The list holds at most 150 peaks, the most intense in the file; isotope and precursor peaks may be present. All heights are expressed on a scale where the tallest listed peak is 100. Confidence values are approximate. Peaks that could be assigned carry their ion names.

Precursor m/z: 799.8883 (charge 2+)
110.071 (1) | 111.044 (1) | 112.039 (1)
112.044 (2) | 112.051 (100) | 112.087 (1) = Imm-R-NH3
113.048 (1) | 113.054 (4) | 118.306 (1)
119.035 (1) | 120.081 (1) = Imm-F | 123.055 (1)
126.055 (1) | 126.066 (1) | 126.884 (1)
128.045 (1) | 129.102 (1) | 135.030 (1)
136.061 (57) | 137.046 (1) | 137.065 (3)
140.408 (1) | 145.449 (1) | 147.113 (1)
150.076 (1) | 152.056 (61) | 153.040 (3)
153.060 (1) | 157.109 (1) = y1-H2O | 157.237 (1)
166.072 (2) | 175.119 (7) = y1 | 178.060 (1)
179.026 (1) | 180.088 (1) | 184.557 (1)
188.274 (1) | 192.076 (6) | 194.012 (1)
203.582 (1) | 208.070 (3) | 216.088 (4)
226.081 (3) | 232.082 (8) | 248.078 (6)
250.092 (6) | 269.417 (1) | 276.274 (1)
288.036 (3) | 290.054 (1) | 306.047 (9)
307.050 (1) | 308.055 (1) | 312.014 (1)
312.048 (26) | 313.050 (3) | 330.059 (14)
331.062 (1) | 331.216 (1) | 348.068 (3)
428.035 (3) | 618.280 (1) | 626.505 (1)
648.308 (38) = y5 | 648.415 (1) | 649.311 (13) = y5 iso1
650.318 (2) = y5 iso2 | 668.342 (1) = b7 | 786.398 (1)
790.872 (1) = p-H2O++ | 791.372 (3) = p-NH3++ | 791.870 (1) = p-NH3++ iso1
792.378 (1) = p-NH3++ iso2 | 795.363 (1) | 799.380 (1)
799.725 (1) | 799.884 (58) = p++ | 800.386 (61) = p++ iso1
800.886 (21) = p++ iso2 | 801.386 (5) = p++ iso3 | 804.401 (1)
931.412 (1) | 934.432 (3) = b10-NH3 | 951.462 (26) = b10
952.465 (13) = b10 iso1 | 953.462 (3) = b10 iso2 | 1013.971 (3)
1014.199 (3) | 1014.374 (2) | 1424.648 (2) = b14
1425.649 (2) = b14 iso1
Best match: RTAPGGQPADPNFDR (0.60); alternatively anything else (0.40)
Neutral mass: 1597.762 Da

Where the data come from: Taxonomy: Caulobacter vibrioides NA1000. Proteolysis: trypsin. Fragmentation by HCD; spectra measured on Q Exactive.